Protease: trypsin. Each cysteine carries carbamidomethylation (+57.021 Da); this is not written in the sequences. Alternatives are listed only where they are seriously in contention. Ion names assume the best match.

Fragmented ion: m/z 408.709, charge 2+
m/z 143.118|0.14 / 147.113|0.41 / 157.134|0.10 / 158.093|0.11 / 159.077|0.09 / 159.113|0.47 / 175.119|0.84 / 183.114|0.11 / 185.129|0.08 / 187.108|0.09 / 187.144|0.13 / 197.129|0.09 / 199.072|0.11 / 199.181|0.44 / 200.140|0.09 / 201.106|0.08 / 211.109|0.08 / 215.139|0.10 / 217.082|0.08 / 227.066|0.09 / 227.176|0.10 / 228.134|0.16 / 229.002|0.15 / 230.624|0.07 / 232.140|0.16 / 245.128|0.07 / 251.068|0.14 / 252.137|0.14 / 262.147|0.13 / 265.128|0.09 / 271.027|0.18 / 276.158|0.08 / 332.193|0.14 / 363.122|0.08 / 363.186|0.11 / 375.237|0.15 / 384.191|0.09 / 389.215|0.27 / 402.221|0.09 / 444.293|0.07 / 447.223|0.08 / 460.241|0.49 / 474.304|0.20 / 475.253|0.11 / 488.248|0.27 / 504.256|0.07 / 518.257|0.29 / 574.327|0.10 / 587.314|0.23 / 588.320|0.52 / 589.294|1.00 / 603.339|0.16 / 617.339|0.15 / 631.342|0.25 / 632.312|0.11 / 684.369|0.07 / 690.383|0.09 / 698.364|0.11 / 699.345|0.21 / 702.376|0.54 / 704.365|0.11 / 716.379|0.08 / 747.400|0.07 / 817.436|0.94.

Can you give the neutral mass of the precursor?
Neutral mass: 815.403 Da; formula: (m/z − 1.00728) × 2.

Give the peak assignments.
y1 at 147.113 | a2 at 200.140 | b2-NH3 at 211.109 | b2 at 228.134 | y4²⁺ at 230.624 | y2 at 276.158 | y4 at 460.241 | y6 at 702.376

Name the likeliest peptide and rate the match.
* NLESPEK (0.95)

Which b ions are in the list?
b2.

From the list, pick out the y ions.
y1, y2, y4 and y6.

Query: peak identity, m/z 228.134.
Identity of m/z 228.134: b2 - the first 2 residues (NL), charge 1+.

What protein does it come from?
Rab proteins geranylgeranyltransferase component A 2 (CHML, P26374), residues 646 to 652.